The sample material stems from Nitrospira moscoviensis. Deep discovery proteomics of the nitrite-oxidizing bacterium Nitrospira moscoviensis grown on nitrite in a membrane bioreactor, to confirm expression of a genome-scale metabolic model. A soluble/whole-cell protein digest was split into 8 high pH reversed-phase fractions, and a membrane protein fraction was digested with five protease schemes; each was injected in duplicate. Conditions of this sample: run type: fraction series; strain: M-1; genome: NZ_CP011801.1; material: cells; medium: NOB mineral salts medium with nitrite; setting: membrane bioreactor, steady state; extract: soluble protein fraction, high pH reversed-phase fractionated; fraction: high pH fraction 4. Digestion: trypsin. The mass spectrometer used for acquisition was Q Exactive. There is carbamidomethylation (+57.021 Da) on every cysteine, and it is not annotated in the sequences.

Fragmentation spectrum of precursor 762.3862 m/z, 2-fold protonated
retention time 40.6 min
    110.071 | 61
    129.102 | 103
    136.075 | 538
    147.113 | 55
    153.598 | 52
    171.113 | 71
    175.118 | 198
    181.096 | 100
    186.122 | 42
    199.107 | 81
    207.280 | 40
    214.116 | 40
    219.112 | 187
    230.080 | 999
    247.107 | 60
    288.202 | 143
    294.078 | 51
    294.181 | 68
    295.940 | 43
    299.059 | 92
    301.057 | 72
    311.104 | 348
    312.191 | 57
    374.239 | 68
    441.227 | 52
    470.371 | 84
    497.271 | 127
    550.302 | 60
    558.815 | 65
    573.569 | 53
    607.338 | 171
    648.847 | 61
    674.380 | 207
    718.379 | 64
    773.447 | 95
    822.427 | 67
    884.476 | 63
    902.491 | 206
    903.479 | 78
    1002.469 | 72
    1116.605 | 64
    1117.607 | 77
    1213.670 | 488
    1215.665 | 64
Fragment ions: 129.102 (y(1)-18); 136.075 (imm Y); 147.113 (y(1)); 171.113 (internal GL); 181.096 (internal PT-18); 186.122 (internal GK); 199.107 (internal PT); 247.107 (b(2)-64); 294.181 (internal PTI-18); 311.104 (b(2)); 312.191 (internal PTI); 374.239 (y(4)); 550.302 (y(11)-17^2+); 558.815 (y(11)^2+); 607.338 (y(12)^2+); 674.380 (y(7)); 773.447 (y(8)); 884.476 (y(9)-18); 902.491 (y(9)); 1116.605 (y(11)); 1117.607 (y(11) 13C); 1213.670 (y(12))
Possible sequences:
1. YM(ox)PTIEVGKDGGLK [99%]
Formula: C67H110N16O22S
Calculated monoisotopic mass: 1522.7701 Da
Mass error: -8.1 ppm
Matched intensity: 53%
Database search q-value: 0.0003
Protein: Rhamnogalacturonan lyase domain-containing protein (NITMOv2_3655, A0A0K2GHF5)
Position in protein: 71-84
Neutral mass: 1522.758 Da
Order taken from the database: Y1-M2, T4-I5, G8-D10, G11-L13